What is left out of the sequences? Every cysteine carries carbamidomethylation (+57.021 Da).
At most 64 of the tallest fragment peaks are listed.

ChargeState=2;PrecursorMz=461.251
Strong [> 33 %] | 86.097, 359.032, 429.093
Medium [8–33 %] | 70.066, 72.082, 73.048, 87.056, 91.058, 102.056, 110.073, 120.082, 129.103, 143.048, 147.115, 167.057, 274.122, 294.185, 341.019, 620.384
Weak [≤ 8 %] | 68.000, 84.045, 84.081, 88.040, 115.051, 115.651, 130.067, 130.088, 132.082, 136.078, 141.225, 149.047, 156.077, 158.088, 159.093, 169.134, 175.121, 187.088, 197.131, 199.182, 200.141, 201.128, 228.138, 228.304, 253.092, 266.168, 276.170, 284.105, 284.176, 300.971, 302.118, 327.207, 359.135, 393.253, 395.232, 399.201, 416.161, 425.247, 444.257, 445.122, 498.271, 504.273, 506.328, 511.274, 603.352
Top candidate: DWNLVFK, probability 70%; or DWLNVFK, probability 25%
Neutral mass: 920.487 Da
Identified fragments for the first candidate: 72.082 [V immonium]; 84.081 [K-NH3 immonium]; 86.097 [L/I immonium]; 87.056 [N immonium]; 88.040 [a1]; 120.082 [F immonium]; 129.103 [y1-H2O]; 130.088 [y1-NH3]; 147.115 [y1]; 159.093 [W immonium]; 274.122 [a2]; 284.105 [b2-H2O]; 294.185 [y2]; 302.118 [b2]; 327.207 [int(NLV)]; 393.253 [y3]; 416.161 [b3]; 603.352 [y5-NH3]; 620.384 [y5]

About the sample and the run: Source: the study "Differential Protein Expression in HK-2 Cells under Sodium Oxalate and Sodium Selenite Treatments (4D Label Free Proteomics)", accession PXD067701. The sample was sourced from Homo sapiens. Experimental condition: strain: HK-2; material: cells. Digestion enzyme: trypsin. Which instrument and fragmentation? Q Exactive and HCD.